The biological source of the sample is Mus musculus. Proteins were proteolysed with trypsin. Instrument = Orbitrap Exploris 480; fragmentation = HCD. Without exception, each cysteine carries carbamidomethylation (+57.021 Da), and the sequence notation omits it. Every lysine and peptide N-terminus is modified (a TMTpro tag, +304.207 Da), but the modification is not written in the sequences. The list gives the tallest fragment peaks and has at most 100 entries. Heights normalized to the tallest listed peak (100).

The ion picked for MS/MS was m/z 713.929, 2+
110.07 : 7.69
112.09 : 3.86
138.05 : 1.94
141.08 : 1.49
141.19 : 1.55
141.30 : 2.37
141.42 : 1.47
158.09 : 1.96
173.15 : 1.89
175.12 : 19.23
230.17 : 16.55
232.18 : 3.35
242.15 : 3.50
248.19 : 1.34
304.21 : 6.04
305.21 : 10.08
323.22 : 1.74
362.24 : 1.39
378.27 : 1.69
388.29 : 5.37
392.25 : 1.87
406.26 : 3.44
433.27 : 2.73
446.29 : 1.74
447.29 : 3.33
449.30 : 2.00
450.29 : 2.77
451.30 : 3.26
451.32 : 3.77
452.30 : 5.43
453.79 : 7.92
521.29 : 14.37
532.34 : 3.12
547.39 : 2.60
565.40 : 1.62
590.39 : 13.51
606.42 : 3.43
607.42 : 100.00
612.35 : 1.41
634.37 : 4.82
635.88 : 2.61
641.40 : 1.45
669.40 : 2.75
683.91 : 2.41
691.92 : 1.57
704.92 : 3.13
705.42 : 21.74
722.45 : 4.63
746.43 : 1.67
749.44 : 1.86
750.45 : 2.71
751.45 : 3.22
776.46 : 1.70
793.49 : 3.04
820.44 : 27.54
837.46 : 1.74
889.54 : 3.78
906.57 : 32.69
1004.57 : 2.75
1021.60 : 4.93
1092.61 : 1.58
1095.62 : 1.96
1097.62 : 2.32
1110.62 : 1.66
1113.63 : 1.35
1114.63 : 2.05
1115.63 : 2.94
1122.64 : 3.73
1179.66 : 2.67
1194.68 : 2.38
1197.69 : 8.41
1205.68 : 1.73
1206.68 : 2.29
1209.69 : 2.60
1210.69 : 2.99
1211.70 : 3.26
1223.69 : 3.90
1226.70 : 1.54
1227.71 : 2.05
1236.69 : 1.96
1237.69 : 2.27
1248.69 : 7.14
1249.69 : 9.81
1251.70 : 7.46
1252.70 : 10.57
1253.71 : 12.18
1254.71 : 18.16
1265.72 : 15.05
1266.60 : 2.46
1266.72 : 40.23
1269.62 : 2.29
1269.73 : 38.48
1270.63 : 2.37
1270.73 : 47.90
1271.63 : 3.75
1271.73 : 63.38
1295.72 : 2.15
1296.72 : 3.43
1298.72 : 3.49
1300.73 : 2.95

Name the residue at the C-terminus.
Arginine, i.e. R.

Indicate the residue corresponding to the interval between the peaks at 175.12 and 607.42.
The match is lysine (K) with a TMTpro tag: gap 432.30, residue mass 432.30.

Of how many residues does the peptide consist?
A total of 7 residues.

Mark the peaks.
175.12 → y1
607.42 → y2
722.45 → y3
793.49 → y4
906.57 → y5
453.79 → y5++
1021.60 → y6
406.26 → b1
521.29 → b2
634.37 → b3
705.42 → b4
820.44 → b5
158.09 → y1-NH3
590.39 → y2-NH3
776.46 → y4-NH3
889.54 → y5-NH3
1004.57 → y6-NH3
378.27 → a1
704.92 → prec-H2O++
112.09 → imm(R-NH3)
305.21 → tag ion

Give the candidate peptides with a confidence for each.
TDLADKR (near certain, 99%)

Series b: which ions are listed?
b1, b2, b3, b4 and b5.